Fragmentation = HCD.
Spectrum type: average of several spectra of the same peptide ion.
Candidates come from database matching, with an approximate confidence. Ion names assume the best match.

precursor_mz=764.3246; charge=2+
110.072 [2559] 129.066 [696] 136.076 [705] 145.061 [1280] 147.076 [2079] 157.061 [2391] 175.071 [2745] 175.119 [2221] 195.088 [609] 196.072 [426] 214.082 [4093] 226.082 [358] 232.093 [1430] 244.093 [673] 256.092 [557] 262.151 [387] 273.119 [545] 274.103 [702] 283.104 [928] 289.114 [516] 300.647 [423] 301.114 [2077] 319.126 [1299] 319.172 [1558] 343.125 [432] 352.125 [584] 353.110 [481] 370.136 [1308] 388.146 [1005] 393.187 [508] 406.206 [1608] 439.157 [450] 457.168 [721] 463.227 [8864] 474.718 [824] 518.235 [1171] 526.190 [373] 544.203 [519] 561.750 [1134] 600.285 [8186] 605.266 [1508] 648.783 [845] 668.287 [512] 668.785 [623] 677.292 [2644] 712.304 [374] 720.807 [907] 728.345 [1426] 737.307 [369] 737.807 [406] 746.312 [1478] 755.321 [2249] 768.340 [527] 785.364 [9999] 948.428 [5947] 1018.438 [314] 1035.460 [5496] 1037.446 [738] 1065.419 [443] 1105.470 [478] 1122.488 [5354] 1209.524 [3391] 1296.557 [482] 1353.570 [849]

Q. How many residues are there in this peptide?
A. 16 amino acid residues.

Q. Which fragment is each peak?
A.
* 175.119 = y1 +R
* 262.151 = y2 +S
* 319.172 = y3 +G
* 406.206 = y4 +S
* 463.227 = y5 +G
* 600.285 = y6 +H
* 728.345 = y7 +Q
* 785.364 = y8 +G
* 393.187 = y8^2
* 948.428 = y9 +Y
* 474.718 = y9^2
* 1035.460 = y10 +S
* 518.235 = y10^2
* 561.750 = y11^2 +S
* 1296.557 = y13 +SS
* 648.783 = y13^2
* 720.807 = y15^2 +SG
* 175.071 = b2 +SS
* 232.093 = b3 +G
* 319.126 = b4 +S
* 1065.419 = b11
* 768.340 = y8-NH3
* 1018.438 = y10-NH3
* 1105.470 = y11-NH3
* 668.785 = y14-NH3^2
* 157.061 = b2-H2O
* 214.082 = b3-H2O
* 301.114 = b4-H2O
* 388.146 = b5-H2O
* 147.076 = a2
* 755.321 = p-H2O^2
* 145.061 = internal SG
* 195.088 = internal HG
* 289.114 = internal GSGS
* 110.072 = imm(H)
* 136.076 = imm(Y)

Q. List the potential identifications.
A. SSGSSSSYGQHGSGSR
Match probability: 99%